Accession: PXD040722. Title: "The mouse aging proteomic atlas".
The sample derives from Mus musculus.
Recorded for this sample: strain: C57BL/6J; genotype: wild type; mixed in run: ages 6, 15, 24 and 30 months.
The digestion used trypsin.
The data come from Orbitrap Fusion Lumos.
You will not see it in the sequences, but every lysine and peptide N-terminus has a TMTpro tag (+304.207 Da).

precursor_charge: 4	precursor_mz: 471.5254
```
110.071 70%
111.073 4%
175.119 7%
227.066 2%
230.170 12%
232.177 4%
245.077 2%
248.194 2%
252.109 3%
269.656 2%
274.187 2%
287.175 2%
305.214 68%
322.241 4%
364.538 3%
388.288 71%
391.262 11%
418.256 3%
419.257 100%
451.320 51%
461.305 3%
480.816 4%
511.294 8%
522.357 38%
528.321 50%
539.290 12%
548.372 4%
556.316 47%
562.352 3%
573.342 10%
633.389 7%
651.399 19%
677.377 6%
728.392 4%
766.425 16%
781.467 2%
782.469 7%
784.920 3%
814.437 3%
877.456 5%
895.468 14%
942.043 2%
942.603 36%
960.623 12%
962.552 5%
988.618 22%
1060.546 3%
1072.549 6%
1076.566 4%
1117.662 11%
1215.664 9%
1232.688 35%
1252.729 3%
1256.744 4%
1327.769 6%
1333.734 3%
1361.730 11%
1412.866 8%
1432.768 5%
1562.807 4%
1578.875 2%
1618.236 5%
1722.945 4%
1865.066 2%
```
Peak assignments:
451.320 → y1+
522.357 → y2+
651.399 → y3+
766.425 → y4+
895.468 → y5+
1327.769 → y6+
419.257 → b1+
556.316 → b2+
988.618 → b3+
1117.662 → b4+
1232.688 → b5+
1361.730 → b6+
1432.768 → b7+
633.389 → y3-H2O+
877.456 → y5-H2O+
539.290 → b2-NH3+
269.656 → b2-H2O++
1215.664 → b5-NH3+
391.262 → a1+
528.321 → a2+
960.623 → a3+
1333.734 → a6+
942.043 → precursor++
227.066 → internal-ED-H2O
245.077 → internal-ED
562.352 → internal-KE
677.377 → internal-KED
814.437 → internal-HKED
110.071 → Imm-H
305.214 → intact tag
111.073 → Imm-H 13C
Assignment: NHKEDEAK
Probability correct: 99%
Other candidates: none in contention
Chemical formula: C63[13C]21H138N16[15N]6O25 | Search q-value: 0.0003 | From protein: AP-3 complex subunit delta-1 (Ap3d1, O54774) | Position in protein: 27-34 | Species: Mus musculus | Residues the ladder does not order: none